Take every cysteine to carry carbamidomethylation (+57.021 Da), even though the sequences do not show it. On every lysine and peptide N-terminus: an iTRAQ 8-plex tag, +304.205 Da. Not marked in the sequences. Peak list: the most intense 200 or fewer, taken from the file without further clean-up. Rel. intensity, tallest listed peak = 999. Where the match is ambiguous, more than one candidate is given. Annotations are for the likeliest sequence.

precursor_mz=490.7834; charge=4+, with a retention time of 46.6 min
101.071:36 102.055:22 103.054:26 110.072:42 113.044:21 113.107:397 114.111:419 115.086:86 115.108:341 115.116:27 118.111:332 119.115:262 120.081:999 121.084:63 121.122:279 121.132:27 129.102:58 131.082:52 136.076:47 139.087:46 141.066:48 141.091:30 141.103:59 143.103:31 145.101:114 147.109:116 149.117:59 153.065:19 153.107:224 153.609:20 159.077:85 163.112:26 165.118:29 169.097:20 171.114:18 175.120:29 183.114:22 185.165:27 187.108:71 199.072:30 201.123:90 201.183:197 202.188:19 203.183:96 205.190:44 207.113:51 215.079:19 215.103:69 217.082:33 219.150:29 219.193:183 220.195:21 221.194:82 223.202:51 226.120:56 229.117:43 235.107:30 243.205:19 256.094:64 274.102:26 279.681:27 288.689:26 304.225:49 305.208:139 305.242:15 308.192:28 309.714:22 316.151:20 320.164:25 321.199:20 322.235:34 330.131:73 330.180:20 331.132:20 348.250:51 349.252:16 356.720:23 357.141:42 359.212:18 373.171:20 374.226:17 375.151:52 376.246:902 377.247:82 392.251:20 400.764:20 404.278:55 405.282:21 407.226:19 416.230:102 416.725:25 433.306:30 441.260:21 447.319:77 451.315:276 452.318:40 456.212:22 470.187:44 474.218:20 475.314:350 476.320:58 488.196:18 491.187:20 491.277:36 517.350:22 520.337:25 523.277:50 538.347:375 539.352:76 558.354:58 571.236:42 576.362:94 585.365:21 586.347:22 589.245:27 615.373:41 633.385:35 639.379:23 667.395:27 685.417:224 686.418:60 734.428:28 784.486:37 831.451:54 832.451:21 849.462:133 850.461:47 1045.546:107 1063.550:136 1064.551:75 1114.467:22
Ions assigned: y1 451.315, y2 538.347, y3 685.417, y4 784.486, b1 376.246, b2 475.314, b3 576.362, b4 633.385, b5 734.428, b6 849.462, b8 1063.550, y1-H2O 433.306, y2-H2O 520.337, y3-H2O 667.395, b3-H2O 558.354, b4-H2O 615.373, b6-H2O 831.451, b8-H2O 1045.546, a1 348.250, a2 447.319, internal TG-CO 131.082, internal TG-H2O 141.066, internal TG 159.077, internal DV-CO 187.108, internal TD-H2O 199.072, internal VT 201.123, internal FS-CO 207.113, internal DV 215.103, internal TD 217.082, internal DI 229.117, internal FS 235.107, internal GTD 274.102, internal TDV 316.151, internal GTDV 373.171, internal TGTD 375.151, tag reporter 113.107, tag reporter 114.111, tag reporter 115.108, tag reporter 115.116, tag reporter 118.111, tag reporter 119.115, tag reporter 121.122, a1 M+1 349.252, b1 M+1 377.247, y1 M+1 452.318, b2 M+1 476.320, y2 M+1 539.352, y3 M+1 686.418, b6-H2O M+1 832.451, b6 M+1 850.461, b8 M+1 1064.551
Candidate sequences:
1. AVTGTDVDIVFSK	0.99
Elemental formula: C74[13C]14H146N20[15N]2O27
Mass error: -4.7 ppm
Share of listed intensity explained: 59%
Backbone bonds with an ion: 11 of 12

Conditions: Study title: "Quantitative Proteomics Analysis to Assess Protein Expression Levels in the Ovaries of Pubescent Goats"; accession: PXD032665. This sample is of Capra hircus origin. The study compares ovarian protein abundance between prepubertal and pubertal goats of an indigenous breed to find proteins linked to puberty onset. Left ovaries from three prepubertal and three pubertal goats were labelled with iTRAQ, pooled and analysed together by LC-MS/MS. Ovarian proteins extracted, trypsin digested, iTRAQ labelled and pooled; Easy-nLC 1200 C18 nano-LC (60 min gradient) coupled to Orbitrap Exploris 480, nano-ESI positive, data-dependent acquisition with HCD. The sample: strain: Anhui white goat; material: ovary; itraq mix: prepubertal and pubertal ovaries. For digestion, trypsin was used.